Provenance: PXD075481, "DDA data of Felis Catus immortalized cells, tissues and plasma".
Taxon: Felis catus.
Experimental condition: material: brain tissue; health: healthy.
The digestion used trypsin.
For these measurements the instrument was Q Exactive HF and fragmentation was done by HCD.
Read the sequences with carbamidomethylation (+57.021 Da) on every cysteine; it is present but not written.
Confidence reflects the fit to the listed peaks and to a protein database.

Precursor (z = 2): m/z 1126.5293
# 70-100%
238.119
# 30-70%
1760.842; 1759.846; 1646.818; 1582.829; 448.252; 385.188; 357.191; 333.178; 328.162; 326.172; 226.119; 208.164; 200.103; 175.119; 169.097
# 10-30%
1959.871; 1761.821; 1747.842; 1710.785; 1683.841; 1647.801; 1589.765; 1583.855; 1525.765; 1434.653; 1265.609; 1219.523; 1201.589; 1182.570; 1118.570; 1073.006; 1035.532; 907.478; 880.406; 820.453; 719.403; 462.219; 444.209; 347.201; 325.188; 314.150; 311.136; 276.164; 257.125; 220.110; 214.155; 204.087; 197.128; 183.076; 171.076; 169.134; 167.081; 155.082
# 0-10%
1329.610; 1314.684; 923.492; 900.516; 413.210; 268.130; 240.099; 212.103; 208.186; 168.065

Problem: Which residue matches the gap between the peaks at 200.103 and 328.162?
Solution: The difference is 128.059, which corresponds to glutamine (Q), residue mass 128.059.

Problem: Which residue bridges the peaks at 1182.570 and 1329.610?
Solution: That is a gap of 147.040, so it matches methionine (M) with oxidation (residue mass 147.035).

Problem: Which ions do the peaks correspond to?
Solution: y1 +R at 175.119, y2 +T at 276.164, y3 +A at 347.201, y4 +T at 448.252, y7 +GTL at 719.403, y8 +T at 820.453, y9 +S at 907.478, y10 +Q at 1035.532, y11 +M[Oxidation] at 1182.570, y12 +M[Oxidation] at 1329.610, y16 at 1710.785, b2 +AQ at 200.103, b3 +Q at 328.162, b9 at 923.492, y11-CH4SO at 1118.570, y12-CH4SO at 1265.609, y16-CH4SO at 1646.818, b2-NH3 at 183.076, b3-NH3 at 311.136, int. PNL at 325.188

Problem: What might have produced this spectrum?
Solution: AQQLTGPNLM[Oxidation]M[Oxidation]QSTGTLTATR
Estimated confidence: fairly confident
Not ruled out: none close

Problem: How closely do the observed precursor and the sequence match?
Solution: The deviation from the calculated m/z of 1126.5541 is -22.0 ppm.

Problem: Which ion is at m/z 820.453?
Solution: Identity of m/z 820.453: y8 - the last 8 residues (TGTLTATR), charge 1+.